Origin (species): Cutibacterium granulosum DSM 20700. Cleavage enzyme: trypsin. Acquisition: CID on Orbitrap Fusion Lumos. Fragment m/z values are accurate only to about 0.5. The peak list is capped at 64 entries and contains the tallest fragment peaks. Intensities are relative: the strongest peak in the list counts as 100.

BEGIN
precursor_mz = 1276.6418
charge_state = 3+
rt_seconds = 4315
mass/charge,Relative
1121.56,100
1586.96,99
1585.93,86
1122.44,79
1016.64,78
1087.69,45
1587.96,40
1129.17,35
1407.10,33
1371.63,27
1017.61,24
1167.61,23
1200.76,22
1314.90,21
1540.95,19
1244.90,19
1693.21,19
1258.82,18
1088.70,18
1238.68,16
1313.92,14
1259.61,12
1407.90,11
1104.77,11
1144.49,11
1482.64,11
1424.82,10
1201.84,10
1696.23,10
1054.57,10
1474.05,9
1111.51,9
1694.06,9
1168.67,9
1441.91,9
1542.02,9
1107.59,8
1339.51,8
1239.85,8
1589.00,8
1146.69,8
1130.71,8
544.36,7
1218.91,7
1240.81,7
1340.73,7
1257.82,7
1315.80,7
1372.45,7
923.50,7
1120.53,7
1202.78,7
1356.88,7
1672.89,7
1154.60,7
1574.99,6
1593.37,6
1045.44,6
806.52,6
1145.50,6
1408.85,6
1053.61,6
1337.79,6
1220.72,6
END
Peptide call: NEGHGVEEAMIATGEFGKETTVVQLLAPLGEDSTIGK
Confidence: very likely
Other contenders: n/a
Chemical formula: C165H267N43O59S
Theoretical neutral mass: 3826.8935 Da
Backbone bonds with an ion: 13 of 36
Protein: Methylmalonyl-CoA epimerase (H641_01898, U1FEA6)
Protein positions: 43-79
Marked peaks: 544.36 (y11²⁺); 806.52 (y8); 923.50 (b9); 1016.64 (y10); 1017.61 (y10 isotope); 1054.57 (b10); 1087.69 (y11); 1088.70 (y11 isotope); 1144.49 (b22²⁺); 1167.61 (b11); 1168.67 (b11 isotope); 1200.76 (y12); 1201.84 (y12 isotope); 1220.72 (b12-H2O); 1238.68 (b12); 1239.85 (b12 isotope); 1313.92 (y13); 1314.90 (b25²⁺); 1371.63 (b26²⁺); 1407.10 (b27²⁺); 1424.82 (y14-NH3); 1441.91 (y14); 1540.95 (y15); 1542.02 (y15 isotope); 1672.89 (b16); 1696.23 (y33²⁺)